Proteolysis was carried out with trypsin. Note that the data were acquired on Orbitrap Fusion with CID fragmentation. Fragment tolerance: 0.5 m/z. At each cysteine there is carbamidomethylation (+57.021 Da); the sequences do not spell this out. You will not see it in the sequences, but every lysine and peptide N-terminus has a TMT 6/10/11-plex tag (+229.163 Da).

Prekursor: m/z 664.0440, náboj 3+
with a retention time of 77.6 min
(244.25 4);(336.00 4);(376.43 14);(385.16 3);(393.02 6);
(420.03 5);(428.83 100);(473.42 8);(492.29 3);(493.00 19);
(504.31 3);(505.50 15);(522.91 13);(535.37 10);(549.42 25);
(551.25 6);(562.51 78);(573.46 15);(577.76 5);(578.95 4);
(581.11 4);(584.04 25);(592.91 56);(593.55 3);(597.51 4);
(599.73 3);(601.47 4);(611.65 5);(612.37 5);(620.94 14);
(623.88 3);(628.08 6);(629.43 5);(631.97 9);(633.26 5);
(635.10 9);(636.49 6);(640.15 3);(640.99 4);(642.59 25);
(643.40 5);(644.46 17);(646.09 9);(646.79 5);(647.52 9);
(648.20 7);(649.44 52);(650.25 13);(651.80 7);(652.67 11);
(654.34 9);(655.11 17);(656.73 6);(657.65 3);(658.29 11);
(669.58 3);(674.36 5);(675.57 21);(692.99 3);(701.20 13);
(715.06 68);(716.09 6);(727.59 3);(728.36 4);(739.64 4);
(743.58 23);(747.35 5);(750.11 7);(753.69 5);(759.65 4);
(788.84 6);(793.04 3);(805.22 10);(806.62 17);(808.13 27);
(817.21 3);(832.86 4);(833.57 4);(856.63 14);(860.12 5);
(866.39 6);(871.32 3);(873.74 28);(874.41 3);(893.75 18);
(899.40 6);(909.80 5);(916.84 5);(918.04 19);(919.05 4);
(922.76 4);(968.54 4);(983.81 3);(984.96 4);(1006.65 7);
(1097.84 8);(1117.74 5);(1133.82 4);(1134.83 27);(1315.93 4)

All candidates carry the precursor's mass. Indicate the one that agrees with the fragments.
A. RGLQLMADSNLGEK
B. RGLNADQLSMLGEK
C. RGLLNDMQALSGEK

Answer: B

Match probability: 0.99
Peak annotations:
- y1, 376.43
- b6^2, 428.83
- b7^2, 493.00
- y2, 505.50
- b8^2, 549.42
- y3, 562.51
- b9-18^2, 584.04
- b9^2, 592.91
- a4, 642.59
- b10-18^2, 649.44
- y4, 675.57
- b11^2, 715.06
- b12^2, 743.58
- y5, 806.62
- b13^2, 808.13
- b6, 856.63
- y6, 893.75
- y7, 1006.65
- b8, 1097.84
- y8, 1134.83
- b10, 1315.93